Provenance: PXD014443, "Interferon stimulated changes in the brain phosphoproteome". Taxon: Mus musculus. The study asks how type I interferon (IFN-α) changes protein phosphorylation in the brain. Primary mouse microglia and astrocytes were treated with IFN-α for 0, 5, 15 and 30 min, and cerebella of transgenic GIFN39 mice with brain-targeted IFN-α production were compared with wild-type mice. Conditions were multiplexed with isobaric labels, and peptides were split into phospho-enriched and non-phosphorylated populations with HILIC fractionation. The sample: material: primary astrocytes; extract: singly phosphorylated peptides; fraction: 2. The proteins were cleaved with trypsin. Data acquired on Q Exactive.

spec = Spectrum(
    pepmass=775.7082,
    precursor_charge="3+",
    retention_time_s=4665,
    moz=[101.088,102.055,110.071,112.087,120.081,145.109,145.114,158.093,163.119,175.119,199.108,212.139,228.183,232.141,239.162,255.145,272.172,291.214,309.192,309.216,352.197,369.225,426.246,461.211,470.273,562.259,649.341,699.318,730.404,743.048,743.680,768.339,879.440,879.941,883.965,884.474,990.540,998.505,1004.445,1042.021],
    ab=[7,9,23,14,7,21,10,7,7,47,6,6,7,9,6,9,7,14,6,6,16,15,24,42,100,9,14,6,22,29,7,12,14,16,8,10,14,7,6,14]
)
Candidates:
1) (itraq4)-SGGDTHS(ph)PPRGLGPSIDTPPR: strong
Chemical formula: C92[13C]3H154N30[15N]O35P; Theoretical neutral mass: 2324.1032 Da; Share of listed intensity explained: 73%; Backbone bonds with an ion: 9 of 20; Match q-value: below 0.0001; Order not fixed by the main ion series: G2-D4, P8-D17
Ions assigned:
110.071: immonium H
112.087: immonium R-NH3
145.109: cleaved tag
158.093: y1-NH3+
175.119: y1+
199.108: int(TP)
232.141: b1+
255.145: y2-NH3+
272.172: y2+
352.197: y3-NH3+
369.225: y3+
461.211: b4+
470.273: y4+
562.259: b5+
699.318: b6+
730.404: y14++
743.048: p-H3PO4+++
768.339: b7-H3PO4+
879.440: b17-H3PO4++
879.941: b17-H3PO4++ isotope
883.965: y17-H3PO4++
884.474: y17-H3PO4++ isotope
998.505: y20-H3PO4++